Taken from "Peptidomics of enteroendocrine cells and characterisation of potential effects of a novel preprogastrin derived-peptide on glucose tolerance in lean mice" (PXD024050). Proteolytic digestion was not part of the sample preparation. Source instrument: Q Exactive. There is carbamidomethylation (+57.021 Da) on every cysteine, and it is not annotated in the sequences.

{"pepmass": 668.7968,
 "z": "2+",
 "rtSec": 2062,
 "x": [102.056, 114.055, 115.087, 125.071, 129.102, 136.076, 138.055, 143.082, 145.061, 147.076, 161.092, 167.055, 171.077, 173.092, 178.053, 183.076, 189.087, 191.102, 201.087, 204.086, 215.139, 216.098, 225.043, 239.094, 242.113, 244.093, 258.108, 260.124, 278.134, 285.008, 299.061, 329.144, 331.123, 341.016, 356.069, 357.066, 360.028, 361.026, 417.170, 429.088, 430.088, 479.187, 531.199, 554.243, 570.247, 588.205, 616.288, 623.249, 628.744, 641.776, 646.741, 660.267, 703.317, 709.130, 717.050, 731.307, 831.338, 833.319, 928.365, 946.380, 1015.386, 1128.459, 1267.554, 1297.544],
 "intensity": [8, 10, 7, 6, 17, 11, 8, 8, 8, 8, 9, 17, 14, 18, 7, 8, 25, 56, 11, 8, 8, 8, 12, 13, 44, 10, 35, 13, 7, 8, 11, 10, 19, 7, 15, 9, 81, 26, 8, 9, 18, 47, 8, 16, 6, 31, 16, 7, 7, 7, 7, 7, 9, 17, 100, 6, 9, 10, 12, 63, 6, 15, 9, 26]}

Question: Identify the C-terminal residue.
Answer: A (alanine).

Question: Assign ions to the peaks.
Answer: 191.102 y2, 278.134 y3, 114.055 b1, 201.087 b2, 258.108 b3, 329.144 b4, 531.199 b6, 831.338 b9, 946.380 b10, 260.124 y3-H2O, 183.076 b2-H2O, 928.365 b10-H2O, 173.092 a2, 216.098 SGA internal, 244.093 GAD internal, 331.123 SGAD internal

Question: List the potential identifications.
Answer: [+42.0106]-ASGADSKGDDLSTA
Estimated probability: 99%
Other possibilities: none